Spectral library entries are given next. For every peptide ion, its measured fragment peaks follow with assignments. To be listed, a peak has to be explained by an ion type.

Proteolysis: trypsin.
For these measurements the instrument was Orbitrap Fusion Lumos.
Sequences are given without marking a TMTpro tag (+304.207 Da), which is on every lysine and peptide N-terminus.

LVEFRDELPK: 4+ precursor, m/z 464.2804
669.3726 3.0 (y8 2+)
653.8694 16.2 (b8 2+)
646.4119 11.6 (b3)
604.8504 3.5 (y7 2+)
597.3272 100.0 (b7 2+)
548.3719 52.2 (y2)
532.8063 21.9 (b6 2+)
517.3681 10.9 (b2)
451.3193 73.5 (y1)
418.2979 30.3 (b1)
390.3039 2.9 (a1)
305.2129 12.1 (cleaved tag)
274.6898 55.4 (y2 2+)
Confidence in the match: 0.99